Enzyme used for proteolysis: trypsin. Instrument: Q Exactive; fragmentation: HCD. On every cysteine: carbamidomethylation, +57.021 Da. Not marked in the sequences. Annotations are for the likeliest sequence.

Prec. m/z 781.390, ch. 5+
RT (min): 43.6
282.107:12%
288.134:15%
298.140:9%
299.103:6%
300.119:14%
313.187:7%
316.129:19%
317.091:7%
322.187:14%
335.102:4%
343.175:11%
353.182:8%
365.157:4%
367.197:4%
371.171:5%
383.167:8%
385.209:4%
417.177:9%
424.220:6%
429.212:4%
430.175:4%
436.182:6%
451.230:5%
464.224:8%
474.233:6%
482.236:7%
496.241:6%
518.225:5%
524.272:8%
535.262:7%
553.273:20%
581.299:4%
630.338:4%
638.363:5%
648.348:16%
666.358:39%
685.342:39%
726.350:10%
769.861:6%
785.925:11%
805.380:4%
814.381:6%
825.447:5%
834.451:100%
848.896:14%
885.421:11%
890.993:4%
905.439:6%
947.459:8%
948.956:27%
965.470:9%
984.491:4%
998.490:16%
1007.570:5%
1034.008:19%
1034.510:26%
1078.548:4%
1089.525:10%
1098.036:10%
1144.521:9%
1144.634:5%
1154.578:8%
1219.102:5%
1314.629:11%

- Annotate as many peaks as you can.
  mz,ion
282.107,internal PDS-H2O
288.134,internal TW
298.140,internal AEP
300.119,internal PDS
313.187,internal IQA
316.129,internal WE
322.187,y2
343.175,y5²⁺
365.157,b4-H2O
383.167,b4
417.177,internal TWE
429.212,internal WEI
451.230,y3
464.224,b5-H2O
474.233,b10-H2O²⁺
482.236,b5
518.225,internal TTWE
535.262,b6-H2O
553.273,b6
581.299,b12-H2O²⁺
638.363,a7
648.348,b7-H2O
666.358,b7
685.342,y5
726.350,y12²⁺
769.861,y13²⁺
805.380,y14²⁺
814.381,y6
848.896,y15²⁺
885.421,y7
905.439,y16²⁺
947.459,b10-H2O
948.956,y17²⁺
965.470,b10
984.491,y8
998.490,y18²⁺
1034.008,y19²⁺
1034.510,y19²⁺ isotope
1078.548,b11
1089.525,y20-NH3²⁺
1098.036,y20²⁺
1144.521,y9
1154.578,y21²⁺
1219.102,y22²⁺
1314.629,y11

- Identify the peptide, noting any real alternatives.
  GSHTVALPDSITTWEIQAVSLSASHGICVAEPHEFR
Est. probability: 99%
Runners-up: n/a